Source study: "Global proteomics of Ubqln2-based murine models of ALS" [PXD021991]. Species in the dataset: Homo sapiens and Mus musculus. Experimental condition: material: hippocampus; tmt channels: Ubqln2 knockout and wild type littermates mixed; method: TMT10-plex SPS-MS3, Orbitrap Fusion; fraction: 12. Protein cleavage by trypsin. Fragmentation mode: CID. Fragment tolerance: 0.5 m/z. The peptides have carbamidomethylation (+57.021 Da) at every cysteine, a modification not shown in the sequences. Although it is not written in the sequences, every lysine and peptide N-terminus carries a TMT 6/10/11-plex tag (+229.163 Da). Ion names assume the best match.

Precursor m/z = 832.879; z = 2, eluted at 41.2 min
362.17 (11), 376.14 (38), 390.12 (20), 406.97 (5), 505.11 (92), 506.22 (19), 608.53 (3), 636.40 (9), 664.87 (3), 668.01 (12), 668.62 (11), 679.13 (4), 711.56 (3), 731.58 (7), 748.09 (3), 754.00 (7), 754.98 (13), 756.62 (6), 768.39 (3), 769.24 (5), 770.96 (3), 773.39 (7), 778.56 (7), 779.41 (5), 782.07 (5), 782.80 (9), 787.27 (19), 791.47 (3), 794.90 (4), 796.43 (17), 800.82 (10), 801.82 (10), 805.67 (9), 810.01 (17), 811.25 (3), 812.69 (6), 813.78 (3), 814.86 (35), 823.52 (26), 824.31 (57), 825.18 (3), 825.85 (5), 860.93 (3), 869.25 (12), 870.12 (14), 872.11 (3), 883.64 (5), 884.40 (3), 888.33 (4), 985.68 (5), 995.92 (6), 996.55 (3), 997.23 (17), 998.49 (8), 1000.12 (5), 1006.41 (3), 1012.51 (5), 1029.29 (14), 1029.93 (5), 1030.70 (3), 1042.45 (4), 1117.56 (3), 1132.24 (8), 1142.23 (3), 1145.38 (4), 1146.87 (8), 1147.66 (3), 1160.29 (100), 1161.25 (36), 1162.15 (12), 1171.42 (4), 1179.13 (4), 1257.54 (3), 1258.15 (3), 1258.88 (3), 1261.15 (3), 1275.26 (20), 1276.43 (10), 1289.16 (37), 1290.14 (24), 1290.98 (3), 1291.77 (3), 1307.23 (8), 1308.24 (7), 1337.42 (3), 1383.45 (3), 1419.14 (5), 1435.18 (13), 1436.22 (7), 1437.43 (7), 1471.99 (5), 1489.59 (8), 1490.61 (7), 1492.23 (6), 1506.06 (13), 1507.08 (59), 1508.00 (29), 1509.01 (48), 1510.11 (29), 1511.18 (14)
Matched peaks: a1+ 362.17, y1+ 376.14, b1+ 390.12, b2+ or y2+ 505.11, y3+ 668.01, precursor-H2O++ 823.52, y5+ 869.25, b6+ 997.23, y6+ 1029.29, y7+ or b7+ 1160.29, y8-H2O+ 1257.54, y8+ 1275.26, y8+ M+1 1276.43, b8+ 1289.16, b8+ M+1 1290.14
Shortlist:
- CDMCSNYEK [99%]
Formula: C62[13C]8H111N15[15N]2O23S3
Calculated monoisotopic mass: 1663.7410 Da
Intensity explained: 36%
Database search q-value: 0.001
Order not fixed by the main ion series: D2-M3, S5-N6, Y7-E8